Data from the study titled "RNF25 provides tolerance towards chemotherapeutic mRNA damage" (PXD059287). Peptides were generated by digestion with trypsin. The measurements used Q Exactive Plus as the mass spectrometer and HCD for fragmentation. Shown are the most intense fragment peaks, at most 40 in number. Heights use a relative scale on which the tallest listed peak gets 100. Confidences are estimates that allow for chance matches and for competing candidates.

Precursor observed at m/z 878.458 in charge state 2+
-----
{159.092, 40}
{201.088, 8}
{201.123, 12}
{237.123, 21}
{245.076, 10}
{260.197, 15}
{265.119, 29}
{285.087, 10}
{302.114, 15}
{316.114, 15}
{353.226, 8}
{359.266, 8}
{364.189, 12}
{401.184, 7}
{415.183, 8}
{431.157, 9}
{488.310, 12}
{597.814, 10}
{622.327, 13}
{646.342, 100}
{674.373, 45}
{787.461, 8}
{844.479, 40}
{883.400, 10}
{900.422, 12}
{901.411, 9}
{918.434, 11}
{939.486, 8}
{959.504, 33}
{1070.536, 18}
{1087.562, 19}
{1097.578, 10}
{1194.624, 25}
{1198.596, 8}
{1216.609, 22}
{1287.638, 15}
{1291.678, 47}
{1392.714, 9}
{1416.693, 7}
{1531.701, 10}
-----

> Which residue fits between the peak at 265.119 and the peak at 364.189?
The spacing comes out at 99.070. That corresponds to valine (V), residue mass 99.068.

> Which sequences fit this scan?
TYVTPPGTGFLPGDTAR[Label:13C(6)]
Est. probability: 99%
Other contenders: nothing close

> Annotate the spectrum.
201.123 [internal-VT]; 237.123 [a2]; 265.119 [b2]; 353.226 [y3]; 364.189 [b3]; 597.814 [y12^2]; 622.327 [y6]; 646.342 [y13^2]; 1097.578 [y11]; 1194.624 [y12]; 1291.678 [y13]; 1392.714 [y14]

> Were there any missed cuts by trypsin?
None were missed.

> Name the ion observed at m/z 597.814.
At m/z 597.814 the ion is y12^2, which denotes the last 12 residues (PGTGFLPGDTAR), charge 2+.

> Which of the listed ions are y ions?
y3, y6, y11, y12, y13 and y14.

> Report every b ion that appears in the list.
b2 and b3.